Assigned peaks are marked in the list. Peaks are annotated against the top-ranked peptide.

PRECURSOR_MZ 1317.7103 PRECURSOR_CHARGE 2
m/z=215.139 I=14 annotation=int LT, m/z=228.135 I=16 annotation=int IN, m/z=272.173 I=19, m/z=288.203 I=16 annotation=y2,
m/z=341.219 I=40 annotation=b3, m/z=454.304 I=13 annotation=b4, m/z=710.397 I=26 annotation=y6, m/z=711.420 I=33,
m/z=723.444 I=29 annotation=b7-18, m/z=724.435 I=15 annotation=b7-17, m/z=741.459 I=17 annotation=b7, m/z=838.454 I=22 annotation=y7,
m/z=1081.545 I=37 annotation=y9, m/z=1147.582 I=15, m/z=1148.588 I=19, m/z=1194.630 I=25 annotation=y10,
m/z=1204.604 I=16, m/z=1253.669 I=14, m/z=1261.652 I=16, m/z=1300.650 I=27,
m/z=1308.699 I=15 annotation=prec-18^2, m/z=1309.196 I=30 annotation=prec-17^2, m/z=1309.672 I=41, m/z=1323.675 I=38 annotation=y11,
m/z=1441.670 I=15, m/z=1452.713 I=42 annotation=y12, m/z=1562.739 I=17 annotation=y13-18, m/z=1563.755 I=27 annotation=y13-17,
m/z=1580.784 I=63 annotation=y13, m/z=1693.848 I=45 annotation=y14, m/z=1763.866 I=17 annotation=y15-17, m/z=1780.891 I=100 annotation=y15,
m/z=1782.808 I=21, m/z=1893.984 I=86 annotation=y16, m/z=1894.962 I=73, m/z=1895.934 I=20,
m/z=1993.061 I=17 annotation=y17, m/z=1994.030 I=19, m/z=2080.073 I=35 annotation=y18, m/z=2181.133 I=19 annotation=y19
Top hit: IINLTSVLSLQEEINEQGHEVLR [confident]
Chemical formula: C114H192N32O39
Monoisotopic mass: 2633.4024 Da
Mass error: +1.4 ppm
Share of listed intensity explained: 70%
Backbone bonds with an ion: 15 of 22
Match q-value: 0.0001
Protein match: DNA mismatch repair protein Mlh1 (MLH1, P40692)
Position in protein: 500-522
Organism: Homo sapiens
Residues whose order the peaks leave open: I1-N3, N15-E16, G18-V21, L22-R23

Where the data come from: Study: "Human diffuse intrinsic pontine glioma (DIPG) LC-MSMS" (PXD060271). Taxonomy: Homo sapiens. Sample details: material: cells; extract: anti-Flag immunoprecipitation. Peptides were generated by digestion with trypsin. Fragmentation: HCD; instrument: Q Exactive HF.